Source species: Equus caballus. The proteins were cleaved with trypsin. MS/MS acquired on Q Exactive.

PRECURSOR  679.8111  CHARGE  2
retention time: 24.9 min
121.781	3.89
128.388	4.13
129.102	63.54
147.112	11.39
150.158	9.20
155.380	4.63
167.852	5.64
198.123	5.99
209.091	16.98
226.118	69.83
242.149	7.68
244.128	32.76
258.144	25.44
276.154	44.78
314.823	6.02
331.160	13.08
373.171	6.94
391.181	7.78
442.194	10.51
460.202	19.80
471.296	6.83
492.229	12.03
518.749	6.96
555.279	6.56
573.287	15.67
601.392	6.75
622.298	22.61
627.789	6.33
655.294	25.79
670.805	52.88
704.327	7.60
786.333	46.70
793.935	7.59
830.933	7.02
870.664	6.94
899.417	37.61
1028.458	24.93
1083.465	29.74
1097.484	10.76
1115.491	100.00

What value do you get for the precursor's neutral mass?
1357.608 Da [(m/z − 1.00728) × 2].

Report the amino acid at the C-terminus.
Lysine (K).

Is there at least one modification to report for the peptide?
No, nothing to report.

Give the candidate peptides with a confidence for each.
DKSEIMYTDEK, almost certain, 99%

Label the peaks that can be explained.
129.10: y1-H2O+
147.11: y1+
226.12: b2-H2O+
244.13: b2+
258.14: y2-H2O+
276.15: y2+
331.16: b3+
373.17: y3-H2O+
391.18: y3+
442.19: b4-H2O+
460.20: b4+
492.23: y4+
555.28: b5-H2O+
573.29: b5+
622.30: y10++
655.29: y5+
670.81: prec-H2O++
704.33: b6+
786.33: y6+
899.42: y7+
1028.46: y8+
1083.47: b9+
1097.48: y9-H2O+
1115.49: y9+